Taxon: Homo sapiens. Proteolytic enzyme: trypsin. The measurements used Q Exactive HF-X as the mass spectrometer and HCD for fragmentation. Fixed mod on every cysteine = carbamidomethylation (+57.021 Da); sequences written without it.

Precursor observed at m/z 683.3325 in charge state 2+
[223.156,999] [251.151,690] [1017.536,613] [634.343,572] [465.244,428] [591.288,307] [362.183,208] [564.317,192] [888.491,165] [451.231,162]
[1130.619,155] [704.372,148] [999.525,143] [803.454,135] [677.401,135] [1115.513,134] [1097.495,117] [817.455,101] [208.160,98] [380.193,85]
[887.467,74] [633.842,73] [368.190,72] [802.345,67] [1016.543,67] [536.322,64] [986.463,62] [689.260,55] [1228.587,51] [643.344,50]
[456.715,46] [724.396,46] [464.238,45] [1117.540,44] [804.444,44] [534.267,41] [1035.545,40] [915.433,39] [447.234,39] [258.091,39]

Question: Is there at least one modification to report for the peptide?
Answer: The answer is yes: phosphorylation on S8 and a SILAC label on K12.

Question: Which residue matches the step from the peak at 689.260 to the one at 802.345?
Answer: They sit 113.085 apart, and that matches leucine or isoleucine (L/I) (residue mass 113.084).

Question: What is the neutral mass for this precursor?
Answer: 1364.650 Da, i.e. (m/z − 1.00728) × 2.

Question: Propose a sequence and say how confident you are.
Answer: HIEALLGS[Phospho]PCGK[Label:2H(4)]
Chance of being right: 99%
Next best: -

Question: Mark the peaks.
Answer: 208.160 -> y2 | 223.156 -> a2 | 251.151 -> b2 | 258.091 -> int PC | 362.183 -> b3-H2O | 368.190 -> y3 | 380.193 -> b3 | 447.234 -> y4-H2O | 451.231 -> b4 | 465.244 -> y4 | 534.267 -> y5-H3PO4 | 536.322 -> a5 | 564.317 -> b5 | 591.288 -> y6-H3PO4 | 634.343 -> p-H3PO4++ | 677.401 -> b6 | 689.260 -> y6 | 704.372 -> y7-H3PO4 | 802.345 -> y7 | 817.455 -> y8-H3PO4 | 888.491 -> y9-H3PO4 | 915.433 -> y8 | 986.463 -> y9 | 1017.536 -> y10-H3PO4 | 1097.495 -> y10-H2O | 1115.513 -> y10 | 1117.540 -> b11-H3PO4 | 1130.619 -> y11-H3PO4 | 1228.587 -> y11

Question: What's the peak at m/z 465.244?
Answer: The ion y4 accounts for m/z 465.244: the last 4 residues (PCGK), charge 1+.